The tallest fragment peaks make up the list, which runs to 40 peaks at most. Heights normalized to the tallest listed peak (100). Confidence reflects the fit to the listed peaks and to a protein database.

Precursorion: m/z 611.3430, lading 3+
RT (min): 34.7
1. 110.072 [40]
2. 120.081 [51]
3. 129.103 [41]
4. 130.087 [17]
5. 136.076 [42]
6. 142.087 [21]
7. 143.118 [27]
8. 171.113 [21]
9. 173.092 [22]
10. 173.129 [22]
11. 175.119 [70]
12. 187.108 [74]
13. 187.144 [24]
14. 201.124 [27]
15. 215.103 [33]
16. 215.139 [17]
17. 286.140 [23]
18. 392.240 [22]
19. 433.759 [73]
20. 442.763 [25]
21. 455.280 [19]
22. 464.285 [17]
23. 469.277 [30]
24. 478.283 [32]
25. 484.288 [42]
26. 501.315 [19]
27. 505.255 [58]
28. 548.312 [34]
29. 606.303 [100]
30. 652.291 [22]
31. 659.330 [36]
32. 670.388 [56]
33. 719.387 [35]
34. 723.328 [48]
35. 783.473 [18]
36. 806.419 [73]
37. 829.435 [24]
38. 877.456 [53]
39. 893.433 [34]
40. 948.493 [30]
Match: REVVK(cm)LTAASITAVC(cam)R
Confidence in the match: 75%
Ions assigned:
mz,ion
143.118,int AV-28
171.113,int AV
173.092,int TA
173.129,int SI-28
175.119,y1
187.144,int LT-28
201.124,int SI
215.139,int LT
392.240,b6^2
433.759,b7-18^2
442.763,b7^2
469.277,b8-18^2
478.283,b8^2
484.288,b4
505.255,y4
548.312,b10-18^2
606.303,y5
670.388,b5
719.387,y6
783.473,b6
806.419,y7
877.456,y8
948.493,y9

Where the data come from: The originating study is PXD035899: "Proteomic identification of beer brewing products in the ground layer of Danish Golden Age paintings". Canvas samples extracted in GuHCl/TCEP/CAA/Tris at 80°C, LysC then trypsin digestion, C18 stage-tip cleanup; nanoLC C18 77 min gradient, DDA on Q Exactive HF (pilot top12, main top10) or Q Exactive HF-X. Experimental condition: material: painting ground layer (canvas). The proteins were cleaved with trypsin. Fragmentation by HCD; spectra measured on Q Exactive HF.